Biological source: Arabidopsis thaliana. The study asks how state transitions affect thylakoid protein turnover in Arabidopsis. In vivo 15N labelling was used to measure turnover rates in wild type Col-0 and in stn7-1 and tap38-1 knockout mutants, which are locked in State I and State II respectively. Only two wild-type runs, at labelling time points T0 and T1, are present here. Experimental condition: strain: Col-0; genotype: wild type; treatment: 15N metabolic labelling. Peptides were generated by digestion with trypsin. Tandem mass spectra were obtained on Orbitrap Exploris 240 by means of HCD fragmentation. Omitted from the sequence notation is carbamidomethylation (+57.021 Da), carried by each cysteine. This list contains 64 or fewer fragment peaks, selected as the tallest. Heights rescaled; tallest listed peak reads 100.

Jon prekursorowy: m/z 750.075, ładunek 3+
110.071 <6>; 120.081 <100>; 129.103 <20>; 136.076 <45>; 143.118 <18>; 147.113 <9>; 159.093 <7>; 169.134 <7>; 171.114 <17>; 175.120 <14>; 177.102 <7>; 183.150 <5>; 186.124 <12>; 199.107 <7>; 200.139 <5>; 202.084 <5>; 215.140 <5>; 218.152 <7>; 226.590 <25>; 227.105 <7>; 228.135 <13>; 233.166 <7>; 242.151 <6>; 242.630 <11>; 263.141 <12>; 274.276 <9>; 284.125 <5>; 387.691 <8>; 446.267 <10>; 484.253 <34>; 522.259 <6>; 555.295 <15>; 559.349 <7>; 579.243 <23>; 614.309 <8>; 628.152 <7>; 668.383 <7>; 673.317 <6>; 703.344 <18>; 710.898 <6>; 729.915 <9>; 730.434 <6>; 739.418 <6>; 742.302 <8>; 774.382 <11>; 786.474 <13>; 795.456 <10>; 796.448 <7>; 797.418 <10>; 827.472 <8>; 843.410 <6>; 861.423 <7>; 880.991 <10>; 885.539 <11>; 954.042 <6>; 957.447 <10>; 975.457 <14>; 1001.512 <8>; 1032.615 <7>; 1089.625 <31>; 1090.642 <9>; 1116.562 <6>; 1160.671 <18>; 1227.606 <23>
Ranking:
- NPQSYIASNIAGFVNLLEVAK, high
Modifications: none; Share of listed intensity explained: 51%; Bonds covered: 13 of 20; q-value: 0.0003; Measured neutral mass: 2247.203 Da; Order not shown by the fragments: N1-I6, N15-L16, E18-V19
Interpreted peaks: imm(F) 120.081; y1-H2O 129.103; imm(Y) 136.076; int(VA-CO) 143.118; y1 147.113; int(VA) 171.114; y2-H2O 200.139; int(SN) 202.084; y2 218.152; int(NI) 228.135; int(IAG) 242.151; y4 446.267; y5 559.349; b6 703.344; b7 774.382; y7 786.474; b8-H2O 843.410; b8 861.423; y8 885.539; b9-H2O 957.447; b9 975.457; y9 1032.615; y10 1089.625; y11 1160.671